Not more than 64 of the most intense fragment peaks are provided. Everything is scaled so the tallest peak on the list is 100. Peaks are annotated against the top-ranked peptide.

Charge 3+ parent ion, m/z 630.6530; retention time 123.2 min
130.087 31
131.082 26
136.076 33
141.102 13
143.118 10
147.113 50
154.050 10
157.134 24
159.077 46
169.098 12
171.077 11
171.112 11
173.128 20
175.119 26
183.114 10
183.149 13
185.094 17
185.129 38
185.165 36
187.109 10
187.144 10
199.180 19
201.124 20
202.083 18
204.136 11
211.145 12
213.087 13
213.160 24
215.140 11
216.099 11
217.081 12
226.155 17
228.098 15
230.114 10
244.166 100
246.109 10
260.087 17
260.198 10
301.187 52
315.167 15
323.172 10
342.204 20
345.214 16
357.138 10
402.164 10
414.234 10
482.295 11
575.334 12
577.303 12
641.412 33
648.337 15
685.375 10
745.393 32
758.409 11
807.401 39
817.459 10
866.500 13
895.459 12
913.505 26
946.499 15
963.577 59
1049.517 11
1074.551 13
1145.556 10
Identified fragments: 147.113 is y1 +K; 244.166 is y2 +P; 345.214 is y3 +T; 577.303 is y5 +TM; 648.337 is y6 +A; 745.393 is y7 +P; 758.409 is y14(2+); 159.077 is b2 +TG; 246.109 is b3 +S; 1145.556 is b11; 130.087 is y1-NH3; 226.155 is y2-H2O; 228.098 is b3-H2O; 357.138 is b4-H2O; 131.082 is a2
Peptide candidates:
- TGSEFPRLEGAPATMTPK (very strong, 99%)
Modifications: none; Theoretical neutral mass: 1888.9353 Da; Precursor mass error: +1.0 ppm; Neutral mass: 1888.937 Da

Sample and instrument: Species sampled: Homo sapiens. The sample: material: cell line; strain: CAOV3. The proteins underwent trypsin digestion. Fragmentation mode: HCD.